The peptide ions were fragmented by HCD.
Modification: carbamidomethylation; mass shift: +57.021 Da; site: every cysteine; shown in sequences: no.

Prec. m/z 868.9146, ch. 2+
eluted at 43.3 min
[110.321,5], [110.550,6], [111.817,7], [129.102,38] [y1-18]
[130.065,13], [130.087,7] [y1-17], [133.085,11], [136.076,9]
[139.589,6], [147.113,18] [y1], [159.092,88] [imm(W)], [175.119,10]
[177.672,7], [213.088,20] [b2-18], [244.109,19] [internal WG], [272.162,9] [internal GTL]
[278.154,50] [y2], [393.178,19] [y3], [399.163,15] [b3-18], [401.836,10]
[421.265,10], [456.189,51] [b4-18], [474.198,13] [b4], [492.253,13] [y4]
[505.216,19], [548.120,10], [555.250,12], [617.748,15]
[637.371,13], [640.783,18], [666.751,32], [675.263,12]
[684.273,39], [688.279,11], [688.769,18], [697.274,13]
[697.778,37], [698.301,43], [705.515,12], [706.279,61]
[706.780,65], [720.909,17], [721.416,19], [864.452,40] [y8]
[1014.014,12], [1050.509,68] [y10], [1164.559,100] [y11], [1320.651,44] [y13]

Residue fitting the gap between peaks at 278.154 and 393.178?
The interval measures 115.024 and matches aspartate (D), residue mass 115.027.

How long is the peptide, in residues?
Residues: 16.

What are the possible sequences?
  ETWGVNGETGTLVDMK (confidence 0.99)

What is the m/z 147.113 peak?
The peak at m/z 147.113 is assigned to y1, which represents the last residue (K), charge 1+.